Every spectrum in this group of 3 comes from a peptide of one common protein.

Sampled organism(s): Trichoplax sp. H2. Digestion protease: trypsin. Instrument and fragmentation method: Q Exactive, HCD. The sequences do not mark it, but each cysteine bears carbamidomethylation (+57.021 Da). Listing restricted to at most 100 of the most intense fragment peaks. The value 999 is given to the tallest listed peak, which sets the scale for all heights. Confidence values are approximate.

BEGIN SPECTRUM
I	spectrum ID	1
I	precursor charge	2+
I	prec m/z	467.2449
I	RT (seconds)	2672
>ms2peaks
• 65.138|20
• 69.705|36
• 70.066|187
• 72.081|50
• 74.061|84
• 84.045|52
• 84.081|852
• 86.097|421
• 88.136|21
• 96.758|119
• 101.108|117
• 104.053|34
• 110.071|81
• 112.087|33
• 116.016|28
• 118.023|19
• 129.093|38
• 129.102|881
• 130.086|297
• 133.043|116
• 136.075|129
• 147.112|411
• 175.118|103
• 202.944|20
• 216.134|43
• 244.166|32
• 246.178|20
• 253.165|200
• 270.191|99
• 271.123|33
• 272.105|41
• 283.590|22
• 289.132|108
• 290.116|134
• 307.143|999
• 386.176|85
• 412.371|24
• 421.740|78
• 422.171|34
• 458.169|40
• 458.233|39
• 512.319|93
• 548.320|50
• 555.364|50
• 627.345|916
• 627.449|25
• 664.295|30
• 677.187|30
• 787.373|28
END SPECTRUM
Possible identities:
1. IRIEDCK (almost certain)
Matched peaks: {"Imm-E-H2O": 84.045, "Imm-K-NH3": 84.081, "Imm-L/I": 86.097, "Imm-K": 101.108, "Imm-R-NH3": 112.087, "y1-H2O": 129.102, "y1-NH3": 130.086, "Imm-C(cam)": 133.043, "y1": 147.112, "b2-NH3": 253.165, "b2": 270.191, "y2-H2O": 289.132, "y2-NH3": 290.116, "y2": 307.143, "y3": 422.171, "b4": 512.319, "b5": 627.345, "y5": 664.295, "b6": 787.373}

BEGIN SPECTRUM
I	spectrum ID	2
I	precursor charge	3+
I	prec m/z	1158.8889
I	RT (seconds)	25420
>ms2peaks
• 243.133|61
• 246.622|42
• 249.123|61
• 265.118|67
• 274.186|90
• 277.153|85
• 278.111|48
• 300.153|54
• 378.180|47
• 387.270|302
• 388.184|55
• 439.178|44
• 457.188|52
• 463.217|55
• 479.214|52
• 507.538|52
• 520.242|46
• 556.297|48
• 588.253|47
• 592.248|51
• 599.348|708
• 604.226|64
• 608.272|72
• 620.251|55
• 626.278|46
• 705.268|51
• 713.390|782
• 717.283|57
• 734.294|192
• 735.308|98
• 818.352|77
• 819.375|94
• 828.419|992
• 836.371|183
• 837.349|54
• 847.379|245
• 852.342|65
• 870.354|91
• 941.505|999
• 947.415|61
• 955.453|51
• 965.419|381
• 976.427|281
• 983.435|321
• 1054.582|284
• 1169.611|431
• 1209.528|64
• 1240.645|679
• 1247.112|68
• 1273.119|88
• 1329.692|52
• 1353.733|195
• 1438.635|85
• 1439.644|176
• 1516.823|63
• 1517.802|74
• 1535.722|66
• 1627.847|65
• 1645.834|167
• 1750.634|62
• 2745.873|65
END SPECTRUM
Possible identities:
1. FTFTEDELPETEYNIEYLADILDNPDLVR (almost certain)
Matched peaks: {"internal EL": 243.133, "b2": 249.123, "y2": 274.186, "internal YL": 277.153, "internal YN": 278.111, "internal LAD": 300.153, "b3-H2O": 378.180, "y3": 387.270, "internal PETE": 457.188, "internal YLAD": 463.217, "internal TFTE": 479.214, "internal EYNI": 520.242, "y5": 599.348, "b5-H2O": 608.272, "internal PETEY": 620.251, "b5": 626.278, "y6": 713.390, "internal PETEYN": 734.294, "y7": 828.419, "b7-H2O": 852.342, "b7": 870.354, "y8": 941.505, "b8-H2O": 965.419, "b8": 983.435, "y9": 1054.582, "y10": 1169.611, "b10": 1209.528, "y11": 1240.645, "y12": 1353.733, "y14": 1645.834}

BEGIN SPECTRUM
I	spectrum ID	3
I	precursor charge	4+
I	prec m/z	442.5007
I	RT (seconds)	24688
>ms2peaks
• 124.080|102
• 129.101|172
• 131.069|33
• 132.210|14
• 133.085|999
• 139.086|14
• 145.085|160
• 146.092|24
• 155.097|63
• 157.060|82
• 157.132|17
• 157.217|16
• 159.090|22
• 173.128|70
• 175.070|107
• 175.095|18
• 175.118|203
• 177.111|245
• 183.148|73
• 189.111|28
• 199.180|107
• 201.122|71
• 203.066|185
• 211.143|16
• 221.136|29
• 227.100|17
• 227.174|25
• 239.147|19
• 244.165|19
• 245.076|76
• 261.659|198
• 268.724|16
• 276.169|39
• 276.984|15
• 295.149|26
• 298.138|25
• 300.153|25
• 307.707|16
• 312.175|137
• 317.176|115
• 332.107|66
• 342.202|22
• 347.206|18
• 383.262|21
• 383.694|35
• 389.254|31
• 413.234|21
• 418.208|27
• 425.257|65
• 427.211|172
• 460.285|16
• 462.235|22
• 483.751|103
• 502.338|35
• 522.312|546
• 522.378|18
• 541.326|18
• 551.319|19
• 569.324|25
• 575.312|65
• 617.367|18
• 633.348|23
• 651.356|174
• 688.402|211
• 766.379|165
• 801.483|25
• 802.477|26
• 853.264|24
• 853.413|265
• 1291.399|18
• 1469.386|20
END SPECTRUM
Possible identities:
1. FKILDAIISDEPIHR (almost certain)
Matched peaks: {"internal IS-CO": 173.128, "internal SD-CO": 175.070, "y1": 175.118, "internal PI-CO": 183.148, "internal IL-CO": 199.180, "internal IS": 201.122, "internal SD": 203.066, "internal PI": 211.143, "internal EP": 227.100, "internal IL": 227.174, "internal DE": 245.076, "y4++": 261.659, "b2": 276.169, "y2-NH3": 295.149, "internal LDA": 300.153, "y2": 312.175, "y5-H2O++": 317.176, "internal SDE": 332.107, "internal ILD": 342.202, "y6++": 383.694, "b3": 389.254, "y7-H2O++": 418.208, "y3": 425.257, "y7++": 427.211, "y8++": 483.751, "b4": 502.338, "y4": 522.312, "b5": 617.367, "y5-H2O": 633.348, "y5": 651.356, "b6": 688.402, "y6": 766.379, "b7": 801.483, "y7": 853.413}

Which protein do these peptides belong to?
Tr-type G domain-containing protein (TRIADDRAFT_22861, B3RQS2, Trichoplax adhaerens).

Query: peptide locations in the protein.
FTFTEDELPETEYNIEYLADILDNPDLVR (102-130), IRIEDCK (157-163), FKILDAIISDEPIHR (790-804).

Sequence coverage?
Sequence coverage is 5% (51 of 968 residues).